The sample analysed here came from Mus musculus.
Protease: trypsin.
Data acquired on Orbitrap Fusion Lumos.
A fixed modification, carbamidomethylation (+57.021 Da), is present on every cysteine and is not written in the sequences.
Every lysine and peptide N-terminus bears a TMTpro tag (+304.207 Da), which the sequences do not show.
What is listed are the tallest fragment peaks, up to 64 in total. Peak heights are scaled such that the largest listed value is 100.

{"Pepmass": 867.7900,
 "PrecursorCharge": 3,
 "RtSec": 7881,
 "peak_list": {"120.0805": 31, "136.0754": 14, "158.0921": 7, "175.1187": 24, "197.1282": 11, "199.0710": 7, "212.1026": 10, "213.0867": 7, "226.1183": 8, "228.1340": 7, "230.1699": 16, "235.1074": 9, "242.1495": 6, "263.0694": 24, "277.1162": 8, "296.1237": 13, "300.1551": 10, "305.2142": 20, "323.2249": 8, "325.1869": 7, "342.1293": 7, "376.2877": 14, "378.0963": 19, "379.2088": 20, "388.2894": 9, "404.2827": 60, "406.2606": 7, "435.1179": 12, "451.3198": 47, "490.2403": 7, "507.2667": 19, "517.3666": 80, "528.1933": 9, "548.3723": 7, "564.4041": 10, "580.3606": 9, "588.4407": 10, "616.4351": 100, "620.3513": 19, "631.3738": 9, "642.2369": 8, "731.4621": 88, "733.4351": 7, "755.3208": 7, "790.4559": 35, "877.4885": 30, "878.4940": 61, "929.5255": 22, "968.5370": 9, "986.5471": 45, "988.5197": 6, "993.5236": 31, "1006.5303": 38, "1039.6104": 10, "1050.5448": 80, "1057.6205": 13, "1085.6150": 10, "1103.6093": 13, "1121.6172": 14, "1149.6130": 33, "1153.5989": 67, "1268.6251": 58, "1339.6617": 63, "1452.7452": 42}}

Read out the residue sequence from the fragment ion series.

Precursor at m/z 867.7900 and 3+, hence neutral mass 2600.348 Da.

y series, read from the C-terminus, starting from water plus a proton (19.018):
y1 175.1187: +156.1009 = R
y3 379.2088: +204.0901 = a mass that would fit F + G
y4 507.2667: +128.0579 = Q
y5 620.3513: +113.0846 = L/I
y6 733.4351: +113.0838 = L/I
y7 790.4559: +57.0208 = G
y8 877.4885: +87.0326 = S
y9 1006.5303: +129.0418 = E
y10 1153.5989: +147.0686 = F
y11 1268.6251: +115.0262 = D
y12 1339.6617: +71.0366 = A
y13 1452.7452: +113.0835 = L/I
Delta mass, final y ion to intact peptide (MH+): 1148.61 = a gap that this step does not resolve

b fragments, read from the N-terminus, starting with one proton (1.007):
b1 404.2827: +403.2754 = V with the terminal +304.21
b2 517.3666: +113.0839 = L/I
b3 616.4351: +99.0685 = V
b4 731.4621: +115.0270 = D
b5 878.4940: +147.0319 = M(+15.99)
b6 993.5236: +115.0296 = D
b7 1050.5448: +57.0212 = G
b8 1149.6130: +99.0682 = V

Result: VLVDM[Oxidation]DGVLADFESGLLQ[gap 204.0901]R, incomplete where a mass is shown. Leu and Ile weigh the same, so both are written L.

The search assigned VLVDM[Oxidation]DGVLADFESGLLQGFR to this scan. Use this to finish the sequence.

Gap 204.0901 -> GF (204.090)
Its calculated mass is 2600.348 Da, and the precursor gives 2600.348.

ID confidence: confident
Peak annotations:
* 616.4351 = b3
* 731.4621 = b4
* 1050.5448 = b7
* 517.3666 = b2
* 1153.5989 = y10
* 1339.6617 = y12
* 878.4940 = b5
* 404.2827 = b1
* 1268.6251 = y11
* 986.5471 = b7-CH4SO
* 1452.7452 = y13
* 1006.5303 = y9
* 790.4559 = y7
* 1149.6130 = b8
* 120.0805 = Imm-F
* 993.5236 = b6
* 877.4885 = y8
* 263.0694 = DM[Oxidation] internal
* 175.1187 = y1
* 929.5255 = b6-CH4SO
* 379.2088 = y3
* 305.2142 = cleaved tag
* 620.3513 = y5
* 507.2667 = y4
* 378.0963 = DM[Oxidation]D internal
* 1121.6172 = a8
* 376.2877 = a1
* 435.1179 = DM[Oxidation]DG internal
* 300.1551 = LAD internal
* 1085.6150 = b8-CH4SO
* 588.4407 = a3
* 277.1162 = FE internal
* 158.0921 = y1-NH3
* 733.4351 = y6
* 490.2403 = y4-NH3
* 988.5197 = y9-H2O
* 242.1495 = LQ internal